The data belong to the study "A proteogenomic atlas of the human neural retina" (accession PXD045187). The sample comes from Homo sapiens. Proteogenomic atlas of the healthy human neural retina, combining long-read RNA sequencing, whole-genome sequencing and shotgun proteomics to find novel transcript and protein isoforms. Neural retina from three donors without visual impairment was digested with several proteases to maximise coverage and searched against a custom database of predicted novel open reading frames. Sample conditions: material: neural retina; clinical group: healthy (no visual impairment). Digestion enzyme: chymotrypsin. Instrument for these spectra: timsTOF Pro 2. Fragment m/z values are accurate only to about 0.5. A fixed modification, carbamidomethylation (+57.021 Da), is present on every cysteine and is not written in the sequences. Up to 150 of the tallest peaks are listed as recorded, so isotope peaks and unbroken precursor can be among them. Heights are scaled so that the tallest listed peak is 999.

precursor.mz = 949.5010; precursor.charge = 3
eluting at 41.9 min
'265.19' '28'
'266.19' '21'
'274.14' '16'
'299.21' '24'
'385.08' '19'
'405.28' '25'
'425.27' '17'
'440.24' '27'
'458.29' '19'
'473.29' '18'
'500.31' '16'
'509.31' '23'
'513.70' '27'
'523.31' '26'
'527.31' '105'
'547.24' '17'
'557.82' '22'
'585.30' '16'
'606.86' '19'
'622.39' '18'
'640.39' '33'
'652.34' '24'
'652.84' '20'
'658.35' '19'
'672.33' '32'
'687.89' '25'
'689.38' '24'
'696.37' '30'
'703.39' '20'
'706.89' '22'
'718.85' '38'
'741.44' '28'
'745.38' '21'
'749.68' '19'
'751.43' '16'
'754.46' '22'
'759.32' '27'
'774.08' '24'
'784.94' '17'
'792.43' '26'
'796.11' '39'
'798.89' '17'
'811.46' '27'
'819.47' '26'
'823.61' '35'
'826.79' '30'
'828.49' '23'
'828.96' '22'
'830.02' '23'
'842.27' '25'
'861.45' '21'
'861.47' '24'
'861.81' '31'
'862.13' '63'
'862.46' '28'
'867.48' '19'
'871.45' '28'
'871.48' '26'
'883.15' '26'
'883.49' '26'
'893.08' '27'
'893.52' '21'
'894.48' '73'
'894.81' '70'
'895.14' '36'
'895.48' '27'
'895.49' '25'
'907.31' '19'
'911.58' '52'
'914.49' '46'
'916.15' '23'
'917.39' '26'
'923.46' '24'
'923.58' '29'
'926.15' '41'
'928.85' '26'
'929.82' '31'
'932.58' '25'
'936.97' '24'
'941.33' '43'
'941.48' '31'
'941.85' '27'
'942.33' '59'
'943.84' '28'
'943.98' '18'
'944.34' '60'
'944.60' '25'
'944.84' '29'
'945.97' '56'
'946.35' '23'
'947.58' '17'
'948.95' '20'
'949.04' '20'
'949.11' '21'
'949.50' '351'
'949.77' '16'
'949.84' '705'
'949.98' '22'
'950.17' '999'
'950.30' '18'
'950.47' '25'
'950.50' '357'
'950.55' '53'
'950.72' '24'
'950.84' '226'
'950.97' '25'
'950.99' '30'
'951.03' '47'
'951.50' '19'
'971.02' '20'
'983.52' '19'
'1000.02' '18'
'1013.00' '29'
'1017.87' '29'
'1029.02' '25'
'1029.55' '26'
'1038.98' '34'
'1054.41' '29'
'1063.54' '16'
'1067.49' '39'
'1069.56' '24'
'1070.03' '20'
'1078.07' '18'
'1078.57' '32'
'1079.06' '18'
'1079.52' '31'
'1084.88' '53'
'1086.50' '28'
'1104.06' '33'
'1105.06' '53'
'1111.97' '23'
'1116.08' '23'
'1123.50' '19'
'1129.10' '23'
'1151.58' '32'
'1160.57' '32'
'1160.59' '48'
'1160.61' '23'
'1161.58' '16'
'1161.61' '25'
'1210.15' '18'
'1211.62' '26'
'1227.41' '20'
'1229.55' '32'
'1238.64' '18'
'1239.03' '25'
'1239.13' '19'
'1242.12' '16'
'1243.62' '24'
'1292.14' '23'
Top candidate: not identified